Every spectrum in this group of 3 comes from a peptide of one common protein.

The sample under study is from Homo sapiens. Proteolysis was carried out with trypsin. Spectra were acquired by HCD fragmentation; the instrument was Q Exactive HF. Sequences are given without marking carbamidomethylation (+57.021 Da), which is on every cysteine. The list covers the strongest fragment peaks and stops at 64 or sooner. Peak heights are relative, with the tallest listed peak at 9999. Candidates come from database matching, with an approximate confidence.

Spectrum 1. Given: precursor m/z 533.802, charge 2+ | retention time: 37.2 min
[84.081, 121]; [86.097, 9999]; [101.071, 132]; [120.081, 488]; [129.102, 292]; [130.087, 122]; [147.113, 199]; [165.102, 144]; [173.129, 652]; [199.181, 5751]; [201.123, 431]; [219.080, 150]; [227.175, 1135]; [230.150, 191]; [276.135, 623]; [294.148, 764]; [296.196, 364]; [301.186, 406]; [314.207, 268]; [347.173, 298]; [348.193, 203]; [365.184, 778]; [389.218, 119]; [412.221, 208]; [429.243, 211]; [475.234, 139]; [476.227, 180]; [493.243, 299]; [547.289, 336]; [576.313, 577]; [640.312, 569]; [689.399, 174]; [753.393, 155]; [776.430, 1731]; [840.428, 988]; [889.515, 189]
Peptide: LISLFQAM(ox)K
Confidence: 99%
Fragment ions:
imm(K-NH3): 84.08
imm(L/I): 86.10
imm(Q): 101.07
imm(F): 120.08
y1-H2O: 129.10
y1-NH3: 130.09
y1: 147.11
int IS-CO: 173.13
a2: 199.18
int IS: 201.12
int AM(ox): 219.08
b2: 227.18
y2-CH4SO: 230.15
int FQ: 276.14
y2: 294.15
b3-H2O: 296.20
y3-CH4SO: 301.19
b3: 314.21
y3-H2O: 347.17
int SLF: 348.19
y3: 365.18
int LFQ: 389.22
y4-CH4SO: 429.24
y4-H2O: 475.23
y4: 493.24
y5-CH4SO: 576.31
y5: 640.31
y6-CH4SO: 689.40
y6: 753.39
y7-CH4SO: 776.43
y7: 840.43
y8-CH4SO: 889.52

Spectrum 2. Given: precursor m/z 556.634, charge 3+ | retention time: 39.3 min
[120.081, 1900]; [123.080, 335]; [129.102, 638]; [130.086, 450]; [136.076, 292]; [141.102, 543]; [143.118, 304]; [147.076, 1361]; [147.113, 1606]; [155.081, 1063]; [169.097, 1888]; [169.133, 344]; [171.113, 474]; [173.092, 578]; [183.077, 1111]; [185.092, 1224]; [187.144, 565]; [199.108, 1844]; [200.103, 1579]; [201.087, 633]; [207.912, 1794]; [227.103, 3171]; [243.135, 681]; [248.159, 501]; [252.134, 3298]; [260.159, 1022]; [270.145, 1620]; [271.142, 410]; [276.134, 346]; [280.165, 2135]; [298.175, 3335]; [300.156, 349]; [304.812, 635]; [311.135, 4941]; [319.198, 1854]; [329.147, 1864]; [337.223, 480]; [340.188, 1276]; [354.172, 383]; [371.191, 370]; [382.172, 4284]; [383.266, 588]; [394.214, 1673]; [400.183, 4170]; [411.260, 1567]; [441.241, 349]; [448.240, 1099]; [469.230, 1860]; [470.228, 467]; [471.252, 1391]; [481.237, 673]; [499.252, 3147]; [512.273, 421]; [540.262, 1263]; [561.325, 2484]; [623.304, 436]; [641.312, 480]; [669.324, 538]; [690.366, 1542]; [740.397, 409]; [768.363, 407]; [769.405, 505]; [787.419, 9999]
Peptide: EAQAVPATLPELEATK
Confidence: 99%
Fragment ions:
y1-H2O: 129.10
y1-NH3: 130.09
int PA-CO: 141.10
int AV-CO: 143.12
y1: 147.11
int PA: 169.10
int AV: 171.11
a2: 173.09
b2-H2O: 183.08
int PE-CO: 199.11
int AQ: 200.10
b2: 201.09
int PE: 227.10
int EL: 243.14
y2: 248.16
int PAT-H2O: 252.13
int PAT: 270.15
int AQA: 271.14
b3-H2O: 311.14
y3: 319.20
b3: 329.15
int LPE: 340.19
b4-H2O: 382.17
y7(2+): 394.21
b4: 400.18
y4: 448.24
int PELE: 469.23
b5-H2O: 481.24
b5: 499.25
y5: 561.33
int PELEAT: 641.31
y6: 690.37
y7-H2O: 769.41
y7: 787.42

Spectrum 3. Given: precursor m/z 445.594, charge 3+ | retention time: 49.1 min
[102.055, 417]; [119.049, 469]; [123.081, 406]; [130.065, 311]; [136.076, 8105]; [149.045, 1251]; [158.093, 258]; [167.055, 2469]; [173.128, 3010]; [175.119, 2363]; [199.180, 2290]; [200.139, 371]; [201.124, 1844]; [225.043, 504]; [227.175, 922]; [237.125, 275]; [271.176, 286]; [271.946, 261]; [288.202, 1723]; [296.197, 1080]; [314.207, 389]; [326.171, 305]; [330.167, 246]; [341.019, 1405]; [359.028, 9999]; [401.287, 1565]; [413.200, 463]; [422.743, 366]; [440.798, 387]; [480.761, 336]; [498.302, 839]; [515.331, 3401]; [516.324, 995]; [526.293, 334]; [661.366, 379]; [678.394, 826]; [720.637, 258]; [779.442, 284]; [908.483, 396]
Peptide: IISLETYNLLR
Confidence: 99%
Fragment ions:
imm(E): 102.06
imm(Y): 136.08
y1-NH3: 158.09
int IS-CO: 173.13
y1: 175.12
a2: 199.18
int IS: 201.12
b2: 227.18
y2-NH3: 271.18
y2: 288.20
b3-H2O: 296.20
b3: 314.21
int SLE: 330.17
y3: 401.29
y4-NH3: 498.30
y4: 515.33
y5-NH3: 661.37
y5: 678.39
y6: 779.44
y7: 908.48

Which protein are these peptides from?
Plectin (PLEC, Q15149).